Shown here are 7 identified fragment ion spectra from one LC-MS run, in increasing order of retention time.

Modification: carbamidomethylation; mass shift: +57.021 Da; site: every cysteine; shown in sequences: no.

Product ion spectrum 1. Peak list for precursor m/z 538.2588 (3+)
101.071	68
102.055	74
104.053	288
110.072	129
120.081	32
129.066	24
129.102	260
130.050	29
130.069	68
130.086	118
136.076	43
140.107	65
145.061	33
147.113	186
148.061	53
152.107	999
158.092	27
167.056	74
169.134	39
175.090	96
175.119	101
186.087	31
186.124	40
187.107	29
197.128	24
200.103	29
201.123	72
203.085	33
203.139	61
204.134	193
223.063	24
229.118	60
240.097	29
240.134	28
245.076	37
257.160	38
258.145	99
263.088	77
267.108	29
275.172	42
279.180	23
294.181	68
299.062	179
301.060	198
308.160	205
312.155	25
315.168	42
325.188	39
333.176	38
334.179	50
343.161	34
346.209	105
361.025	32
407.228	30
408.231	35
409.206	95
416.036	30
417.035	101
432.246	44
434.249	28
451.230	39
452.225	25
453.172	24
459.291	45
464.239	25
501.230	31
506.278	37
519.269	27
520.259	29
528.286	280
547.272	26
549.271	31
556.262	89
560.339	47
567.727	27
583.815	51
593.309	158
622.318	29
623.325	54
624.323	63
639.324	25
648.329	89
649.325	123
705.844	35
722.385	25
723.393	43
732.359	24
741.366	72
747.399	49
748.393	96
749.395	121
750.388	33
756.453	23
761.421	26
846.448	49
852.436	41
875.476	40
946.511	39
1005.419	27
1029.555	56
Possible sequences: {"MADEHGTDK[+68.0262]TIAQK": "99%"}
Monoisotopic mass: 1611.7563 Da
Share of listed intensity explained: 28%
Protein match: Glycerol-3-phosphate acyltransferase (plsB, P58130)
Taxon: Escherichia coli
Fragment ions: 104.053 -> immonium M; 129.102 -> y1-H2O; 147.113 -> y1; 110.072 -> immonium H; 130.086 -> y1-NH3; 346.209 -> y3; 258.145 -> y2-NH3; 175.090 -> a2; 648.329 -> y11 2+; 102.055 -> immonium E; 741.366 -> y13 2+; 101.071 -> immonium Q; 1029.555 -> y9; 583.815 -> y10 2+; 560.339 -> y5; 459.291 -> y4; 275.172 -> y2; 257.160 -> y2-H2O; 506.278 -> y9-H2O 2+; 705.844 -> y12 2+; 203.085 -> b2; 639.324 -> y11-H2O 2+; 732.359 -> y13-H2O 2+; 453.172 -> internal ADEH; 756.453 -> y6

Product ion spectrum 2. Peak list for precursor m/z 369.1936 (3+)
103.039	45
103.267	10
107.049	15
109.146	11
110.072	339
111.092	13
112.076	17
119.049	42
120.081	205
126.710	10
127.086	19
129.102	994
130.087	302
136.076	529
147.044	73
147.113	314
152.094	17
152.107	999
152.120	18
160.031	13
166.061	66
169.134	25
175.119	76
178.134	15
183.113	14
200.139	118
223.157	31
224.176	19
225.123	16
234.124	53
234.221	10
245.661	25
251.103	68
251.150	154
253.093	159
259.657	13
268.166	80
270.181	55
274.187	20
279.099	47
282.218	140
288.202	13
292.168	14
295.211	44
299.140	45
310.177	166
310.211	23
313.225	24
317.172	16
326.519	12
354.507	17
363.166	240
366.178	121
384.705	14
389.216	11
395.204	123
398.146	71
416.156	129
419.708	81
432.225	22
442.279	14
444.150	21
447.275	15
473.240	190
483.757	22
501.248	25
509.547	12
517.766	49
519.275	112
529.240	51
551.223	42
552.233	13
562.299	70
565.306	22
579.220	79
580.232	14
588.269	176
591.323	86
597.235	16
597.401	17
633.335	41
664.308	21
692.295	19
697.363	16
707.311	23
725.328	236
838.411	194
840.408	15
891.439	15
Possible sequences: {"AK[+68.0262]LHDYYK": "99%"}
Monoisotopic mass: 1104.5604 Da
Share of listed intensity explained: 56%
Protein match: Large ribosomal subunit protein uL5 (rplE, P62401)
Taxon: Escherichia coli
Fragment ions: 129.102 -> y1-H2O; 136.076 -> immonium Y; 110.072 -> immonium H; 147.113 -> y1; 130.087 -> y1-NH3; 363.166 -> y5 2+; 725.328 -> y5; 838.411 -> y6; 473.240 -> y3; 588.269 -> y4; 310.177 -> y2; 416.156 -> internal HDY; 366.178 -> internal LHD; 419.708 -> y6 2+; 268.166 -> b2; 579.220 -> internal HDYY; 562.299 -> internal K[+68.0262]LHD; 529.240 -> internal LHDY; 517.766 -> y7 2+; 633.335 -> b5; 707.311 -> y5-H2O; 317.172 -> b5 2+; 447.275 -> internal K[+68.0262]LH; 292.168 -> y2-H2O; 259.657 -> b4 2+

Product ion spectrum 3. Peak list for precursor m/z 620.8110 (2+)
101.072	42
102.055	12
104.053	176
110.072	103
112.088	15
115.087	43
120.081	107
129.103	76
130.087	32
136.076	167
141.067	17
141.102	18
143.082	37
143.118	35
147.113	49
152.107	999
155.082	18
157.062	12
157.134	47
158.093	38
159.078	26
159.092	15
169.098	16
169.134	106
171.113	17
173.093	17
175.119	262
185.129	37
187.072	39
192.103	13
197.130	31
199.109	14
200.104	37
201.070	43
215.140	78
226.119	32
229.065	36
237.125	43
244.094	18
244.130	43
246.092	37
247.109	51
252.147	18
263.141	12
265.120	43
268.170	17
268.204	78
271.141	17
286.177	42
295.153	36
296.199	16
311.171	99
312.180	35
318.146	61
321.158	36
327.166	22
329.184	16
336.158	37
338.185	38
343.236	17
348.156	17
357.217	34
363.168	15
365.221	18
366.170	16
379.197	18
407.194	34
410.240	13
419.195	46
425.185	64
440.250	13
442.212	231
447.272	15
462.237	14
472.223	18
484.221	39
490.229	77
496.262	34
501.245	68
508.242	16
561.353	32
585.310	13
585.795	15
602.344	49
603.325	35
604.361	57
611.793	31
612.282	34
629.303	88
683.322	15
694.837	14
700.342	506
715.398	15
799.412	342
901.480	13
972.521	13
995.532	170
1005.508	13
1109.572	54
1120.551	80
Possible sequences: {"MNK[+68.0262]VAQYYR": "99%"}
Monoisotopic mass: 1239.6070 Da
Share of listed intensity explained: 46%
Protein match: Uncharacterized protein YbeL (ybeL, P0AAU1)
Taxon: Escherichia coli
Fragment ions: 700.342 -> y5; 799.412 -> y6; 175.119 -> y1; 442.212 -> b3; 104.053 -> immonium M; 995.532 -> y7; 136.076 -> immonium Y; 311.171 -> internal NK[+68.0262]; 629.303 -> y4; 268.204 -> internal K[+68.0262]V-CO; 501.245 -> y3; 425.185 -> b3-NH3; 1109.572 -> y8; 101.072 -> immonium Q; 484.221 -> y3-NH3; 338.185 -> y2; 158.093 -> y1-NH3; 246.092 -> b2; 200.104 -> internal AQ; 321.158 -> y2-NH3; 229.065 -> b2-NH3; 143.118 -> internal VA-CO; 612.282 -> y4-NH3; 271.141 -> b4 2+; 171.113 -> internal VA; 296.199 -> internal K[+68.0262]V; 683.322 -> y5-NH3; 112.088 -> immonium R-NH3; 363.168 -> internal AQY; 462.237 -> internal VAQY; 410.240 -> internal NK[+68.0262]V

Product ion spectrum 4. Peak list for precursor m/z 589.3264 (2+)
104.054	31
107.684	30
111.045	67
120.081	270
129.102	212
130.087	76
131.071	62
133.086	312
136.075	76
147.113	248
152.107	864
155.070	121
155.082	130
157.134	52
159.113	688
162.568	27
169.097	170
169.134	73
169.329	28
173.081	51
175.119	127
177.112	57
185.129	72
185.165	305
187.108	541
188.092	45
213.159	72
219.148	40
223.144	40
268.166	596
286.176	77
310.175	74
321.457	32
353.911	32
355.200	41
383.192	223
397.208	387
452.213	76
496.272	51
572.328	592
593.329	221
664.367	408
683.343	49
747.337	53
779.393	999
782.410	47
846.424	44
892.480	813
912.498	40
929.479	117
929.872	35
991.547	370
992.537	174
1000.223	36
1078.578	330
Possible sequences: {"VSVIDAK[+68.0262]SYK": "99%"}
Monoisotopic mass: 1176.6390 Da
Share of listed intensity explained: 65%
Protein match: Uncharacterized protein YncE (yncE, Q8X9X2)
Taxon: Escherichia coli
Fragment ions: 779.393 -> y6; 892.480 -> y7; 159.113 -> a2; 268.166 -> b3-H2O; 187.108 -> b2; 664.367 -> y5; 397.208 -> y3; 991.547 -> y8; 1078.578 -> y9; 185.165 -> internal VI-CO; 147.113 -> y1; 383.192 -> internal DAK[+68.0262]; 593.329 -> y4; 129.102 -> y1-H2O; 169.097 -> b2-H2O; 286.176 -> b3; 136.075 -> immonium Y; 130.087 -> y1-NH3; 310.175 -> y2; 213.159 -> internal VI; 496.272 -> y8 2+; 355.200 -> internal AK[+68.0262]S

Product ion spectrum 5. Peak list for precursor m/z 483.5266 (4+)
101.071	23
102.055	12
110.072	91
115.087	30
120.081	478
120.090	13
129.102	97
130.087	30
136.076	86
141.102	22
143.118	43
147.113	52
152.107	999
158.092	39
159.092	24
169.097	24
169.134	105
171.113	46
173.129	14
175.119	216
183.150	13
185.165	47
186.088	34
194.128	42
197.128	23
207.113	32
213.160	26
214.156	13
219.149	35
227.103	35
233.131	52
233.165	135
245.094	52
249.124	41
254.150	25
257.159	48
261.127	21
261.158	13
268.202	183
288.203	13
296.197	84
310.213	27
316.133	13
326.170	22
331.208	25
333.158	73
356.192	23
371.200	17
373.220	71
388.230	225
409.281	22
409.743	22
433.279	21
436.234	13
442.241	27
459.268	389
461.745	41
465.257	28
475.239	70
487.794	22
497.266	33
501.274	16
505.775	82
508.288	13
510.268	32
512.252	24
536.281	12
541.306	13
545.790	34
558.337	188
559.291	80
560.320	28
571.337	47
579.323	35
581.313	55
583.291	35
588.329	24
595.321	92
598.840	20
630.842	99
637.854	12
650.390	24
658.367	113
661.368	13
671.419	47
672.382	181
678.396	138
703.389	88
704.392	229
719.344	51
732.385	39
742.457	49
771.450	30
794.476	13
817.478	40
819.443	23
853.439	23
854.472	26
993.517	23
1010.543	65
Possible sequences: {"KLEHAVPM[+15.9949]AK[+68.0262]ALVAGGVR": "99%"}
Monoisotopic mass: 1930.0822 Da
Share of listed intensity explained: 29%
Protein match: KHG/KDPG aldolase (eda, P0A957)
Taxon: Escherichia coli
Fragment ions: 459.268 -> y5; 388.230 -> y4; 175.119 -> y1; 558.337 -> y6; 678.396 -> b6; 630.842 -> b11 2+; 595.321 -> b10 2+; 110.072 -> immonium H; 742.457 -> y8; 257.159 -> y2-NH3; 671.419 -> y7; 461.745 -> b8 2+; 158.092 -> y1-NH3; 579.323 -> b5; 583.291 -> internal PM[+15.9949]AK[+68.0262]A; 186.088 -> internal AGG; 497.266 -> b9 2+; 442.241 -> y5-NH3; 331.208 -> y3; 512.252 -> internal PM[+15.9949]AK[+68.0262]; 993.517 -> b9; 371.200 -> y4-NH3; 661.368 -> b6-NH3; 508.288 -> b4; 316.133 -> internal PM[+15.9949]A; 541.306 -> y6-NH3; 102.055 -> immonium E

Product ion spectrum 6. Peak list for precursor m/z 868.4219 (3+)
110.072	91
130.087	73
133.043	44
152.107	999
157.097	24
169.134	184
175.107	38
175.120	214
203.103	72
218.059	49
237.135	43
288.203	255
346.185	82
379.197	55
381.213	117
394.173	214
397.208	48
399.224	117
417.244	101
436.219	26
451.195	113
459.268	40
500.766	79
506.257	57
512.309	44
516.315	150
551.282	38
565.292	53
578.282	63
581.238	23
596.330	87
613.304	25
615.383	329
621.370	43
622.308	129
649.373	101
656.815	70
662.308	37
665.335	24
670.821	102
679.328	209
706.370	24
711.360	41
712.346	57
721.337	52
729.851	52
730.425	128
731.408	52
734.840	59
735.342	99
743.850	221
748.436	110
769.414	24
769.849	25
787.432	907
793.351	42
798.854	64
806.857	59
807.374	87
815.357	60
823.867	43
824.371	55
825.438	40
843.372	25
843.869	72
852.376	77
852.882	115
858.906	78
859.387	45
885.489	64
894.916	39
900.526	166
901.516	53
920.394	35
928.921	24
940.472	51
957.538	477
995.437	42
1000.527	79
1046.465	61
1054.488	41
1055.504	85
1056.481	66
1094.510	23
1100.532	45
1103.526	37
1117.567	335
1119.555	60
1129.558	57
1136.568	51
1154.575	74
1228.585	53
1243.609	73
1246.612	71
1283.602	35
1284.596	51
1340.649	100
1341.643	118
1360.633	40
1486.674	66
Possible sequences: {"TTK[+68.0262]LHVHDENNECGIGDVVEIR": "99%"}
Monoisotopic mass: 2602.2446 Da
Share of listed intensity explained: 57%
Protein match: Small ribosomal subunit protein uS17 (rpsQ, P0AG65)
Taxon: Escherichia coli
Fragment ions: 787.432 -> y7; 957.538 -> y9; 1117.567 -> y10; 615.383 -> y5; 288.203 -> y2; 743.850 -> b12 2+; 175.120 -> y1; 679.328 -> b11 2+; 516.315 -> y4; 622.308 -> b10 2+; 730.425 -> b6-H2O; 381.213 -> b3-H2O; 399.224 -> b3; 852.882 -> b14 2+ isotope; 748.436 -> b6; 670.821 -> b11-NH3 2+; 417.244 -> y3; 649.373 -> b5; 735.342 -> b12-NH3 2+; 110.072 -> immonium H; 1000.527 -> b8; 500.766 -> b8 2+; 852.376 -> b14 2+; 1243.609 -> b10; 843.869 -> b14-NH3 2+; 203.103 -> b2; 1246.612 -> y11; 885.489 -> b7; 815.357 -> b13-NH3 2+; 734.840 -> b12-H2O 2+; 1129.558 -> b9; 824.371 -> b13 2+ isotope; 565.292 -> b9 2+; 731.408 -> b6-NH3; 218.059 -> internal CG; 1100.532 -> y10-NH3; 512.309 -> b4; 133.043 -> immonium C(cam); 237.135 -> internal HV; 823.867 -> b13 2+; 621.370 -> a5; 175.107 -> a2; 843.372 -> b14-H2O 2+; 613.304 -> b10-H2O 2+; 769.414 -> y7-H2O; 928.921 -> b16-NH3 2+; 1094.510 -> y19-NH3 2+

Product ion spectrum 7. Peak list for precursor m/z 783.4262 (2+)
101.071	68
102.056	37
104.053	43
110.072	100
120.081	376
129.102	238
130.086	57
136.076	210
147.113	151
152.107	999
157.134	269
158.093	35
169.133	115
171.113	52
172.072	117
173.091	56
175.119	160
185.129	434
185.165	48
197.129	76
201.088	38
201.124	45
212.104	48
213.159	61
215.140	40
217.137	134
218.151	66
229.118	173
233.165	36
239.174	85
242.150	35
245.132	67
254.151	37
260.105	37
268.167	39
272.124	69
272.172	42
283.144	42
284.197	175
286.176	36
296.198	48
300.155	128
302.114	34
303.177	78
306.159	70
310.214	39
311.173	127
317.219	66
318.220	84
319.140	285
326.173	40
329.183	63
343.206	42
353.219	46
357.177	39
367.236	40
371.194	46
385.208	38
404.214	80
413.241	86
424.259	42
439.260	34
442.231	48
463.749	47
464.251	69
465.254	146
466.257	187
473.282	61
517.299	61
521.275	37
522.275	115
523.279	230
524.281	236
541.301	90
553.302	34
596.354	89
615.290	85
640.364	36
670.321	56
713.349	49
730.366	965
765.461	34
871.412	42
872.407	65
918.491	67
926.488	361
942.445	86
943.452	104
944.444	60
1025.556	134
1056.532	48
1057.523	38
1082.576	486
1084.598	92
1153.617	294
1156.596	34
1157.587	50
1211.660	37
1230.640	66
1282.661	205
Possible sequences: {"ALVEAGVK[+68.0262]PCGLGAR": "99%"}
Monoisotopic mass: 1564.8395 Da
Share of listed intensity explained: 37%
Protein match: Aminomethyltransferase (gcvT, P27248)
Taxon: Escherichia coli
Fragment ions: 730.366 -> y7; 1082.576 -> y10; 185.129 -> b2; 926.488 -> y8; 1153.617 -> y11; 157.134 -> a2; 1282.661 -> y12; 284.197 -> b3; 175.119 -> y1; 1025.556 -> y9; 300.155 -> internal VEA; 541.301 -> b6; 413.241 -> b4; 303.177 -> y3; 473.282 -> y5; 713.349 -> y7-NH3; 463.749 -> y8 2+; 353.219 -> internal GVK[+68.0262]; 424.259 -> internal AGVK[+68.0262]; 357.177 -> y7-NH3 2+; 102.056 -> immonium E; 640.364 -> b7; 242.150 -> internal LGA; 158.093 -> y1-NH3
Another precursor seems to contribute: NGFIQSLKDDPSQSTNVLGEAK, 3+, precursor 783.40. Ions: 147.113 -> y1; 172.072 -> b2; 218.151 -> y2; 319.140 -> b3; 404.214 -> y4; 517.299 -> y5; 918.491 -> y9; 1230.640 -> y12

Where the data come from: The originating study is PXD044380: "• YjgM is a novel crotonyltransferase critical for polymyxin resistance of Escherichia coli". Derived from Escherichia coli. Recorded for this sample: material: whole-cell protein; genotype: wild type; extract: crotonyl-lysine peptide enrichment. The proteins were cleaved with trypsin. Run on Q Exactive, fragmented with HCD.